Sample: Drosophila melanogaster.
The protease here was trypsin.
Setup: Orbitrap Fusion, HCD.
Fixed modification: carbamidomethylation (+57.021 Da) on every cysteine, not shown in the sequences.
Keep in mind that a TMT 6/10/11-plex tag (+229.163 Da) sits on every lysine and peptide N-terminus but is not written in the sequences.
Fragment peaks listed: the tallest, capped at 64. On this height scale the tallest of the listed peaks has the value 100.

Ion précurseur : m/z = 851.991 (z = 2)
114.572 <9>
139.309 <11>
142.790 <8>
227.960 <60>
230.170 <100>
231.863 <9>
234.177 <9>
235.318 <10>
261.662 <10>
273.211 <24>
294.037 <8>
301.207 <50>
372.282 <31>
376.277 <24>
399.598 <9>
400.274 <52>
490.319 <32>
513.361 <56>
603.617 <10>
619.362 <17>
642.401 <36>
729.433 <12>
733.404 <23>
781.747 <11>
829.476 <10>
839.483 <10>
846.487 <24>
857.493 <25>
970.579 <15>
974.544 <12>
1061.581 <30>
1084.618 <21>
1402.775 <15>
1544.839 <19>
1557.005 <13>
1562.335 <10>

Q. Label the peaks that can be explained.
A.
y1 376.277
y2 490.319
y3 619.362
y4 733.404
y5 846.487
y6 974.544
y7 1061.581
y10 1402.775
b1 301.207
b2 400.274
b3 513.361
b4 642.401
b5 729.433
b6 857.493
b7 970.579
b8 1084.618
b6-H2O 839.483
a1 273.211
a2 372.282
tag ion 230.170

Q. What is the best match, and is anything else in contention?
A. AVLESQLNENK 0.99

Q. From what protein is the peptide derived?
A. Probable prefoldin subunit 6 (Pfdn6, Q9VW56), residues 34 to 44.